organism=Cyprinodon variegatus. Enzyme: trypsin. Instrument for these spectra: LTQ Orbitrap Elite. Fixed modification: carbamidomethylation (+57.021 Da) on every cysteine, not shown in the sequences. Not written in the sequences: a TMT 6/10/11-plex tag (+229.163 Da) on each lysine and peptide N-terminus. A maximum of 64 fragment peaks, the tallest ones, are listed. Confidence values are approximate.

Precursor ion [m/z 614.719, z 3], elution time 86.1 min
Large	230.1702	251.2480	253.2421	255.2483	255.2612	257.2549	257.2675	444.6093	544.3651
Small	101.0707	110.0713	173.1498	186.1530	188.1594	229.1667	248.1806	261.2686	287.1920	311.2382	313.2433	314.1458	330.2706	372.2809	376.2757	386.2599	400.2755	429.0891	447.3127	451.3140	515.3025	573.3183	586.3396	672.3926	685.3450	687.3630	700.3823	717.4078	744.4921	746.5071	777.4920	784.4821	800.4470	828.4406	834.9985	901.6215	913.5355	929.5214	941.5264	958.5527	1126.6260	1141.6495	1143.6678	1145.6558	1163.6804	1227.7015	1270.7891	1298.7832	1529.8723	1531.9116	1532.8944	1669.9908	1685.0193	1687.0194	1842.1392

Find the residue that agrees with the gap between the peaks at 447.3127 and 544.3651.
The observed gap, 97.0524, agrees with the residue mass of proline (P), 97.0528.

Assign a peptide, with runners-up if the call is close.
{"GIDANQLKPAK": "99%"}

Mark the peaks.
imm(Q) = 101.0707, tag ion = 230.1702, b1 = 287.1920, a2 = 372.2809, y1 = 376.2757, b2 = 400.2755, y2 = 447.3127, y4^2 = 451.3140, b3 = 515.3025, y3 = 544.3651, b4 = 586.3396, b5 = 700.3823, a6 = 800.4470, b6 = 828.4406, y4 = 901.6215, a7 = 913.5355, b7 = 941.5264, a8 = 1270.7891, b8 = 1298.7832, p = 1842.1392

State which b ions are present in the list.
b1, b2, b3, b4, b5, b6, b7 and b8.

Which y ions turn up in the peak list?
y1, y2, y3 and y4.